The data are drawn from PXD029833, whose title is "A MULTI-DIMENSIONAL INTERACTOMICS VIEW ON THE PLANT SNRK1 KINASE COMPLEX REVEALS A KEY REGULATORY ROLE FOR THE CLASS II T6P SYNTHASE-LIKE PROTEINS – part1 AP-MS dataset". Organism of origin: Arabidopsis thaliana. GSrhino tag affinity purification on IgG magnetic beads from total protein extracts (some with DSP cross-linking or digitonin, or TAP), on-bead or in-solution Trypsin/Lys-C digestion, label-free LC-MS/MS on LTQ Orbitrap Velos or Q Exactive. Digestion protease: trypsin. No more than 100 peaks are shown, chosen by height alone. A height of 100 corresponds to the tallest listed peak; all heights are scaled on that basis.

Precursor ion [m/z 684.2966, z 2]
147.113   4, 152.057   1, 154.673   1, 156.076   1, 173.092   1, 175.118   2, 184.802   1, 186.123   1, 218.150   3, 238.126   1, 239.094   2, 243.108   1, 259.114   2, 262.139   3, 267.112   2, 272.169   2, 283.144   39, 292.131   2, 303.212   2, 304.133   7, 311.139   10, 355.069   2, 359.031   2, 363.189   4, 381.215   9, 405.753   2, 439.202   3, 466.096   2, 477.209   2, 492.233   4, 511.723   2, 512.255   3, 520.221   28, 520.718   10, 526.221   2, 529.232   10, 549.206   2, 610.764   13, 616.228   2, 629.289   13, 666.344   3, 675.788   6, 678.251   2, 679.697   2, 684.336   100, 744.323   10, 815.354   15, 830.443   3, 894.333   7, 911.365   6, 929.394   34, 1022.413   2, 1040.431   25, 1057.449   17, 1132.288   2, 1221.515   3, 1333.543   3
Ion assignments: 147.113 y(1), 262.139 y(2), 363.189 y(3), 492.233 y(4), 629.289 y(5), 744.323 y(6), 815.354 y(7), 929.394 y(8), 1057.449 y(9), 529.232 y(9)^2, 610.764 y(10)^2, 311.139 b(2), 439.202 b(3), 1040.431 y(9)-17, 520.221 y(9)-18^2, 283.144 a(2), 675.788 precursor-17^2, 243.108 internal-QN, 292.131 internal-YQ, 477.209 internal-YQNA
Possible peptides:
1) FYQNADHETDK [99%]
Elemental formula: C59H82N16O22; Precursor mass error: -0.2 ppm; Protein's organism: Arabidopsis thaliana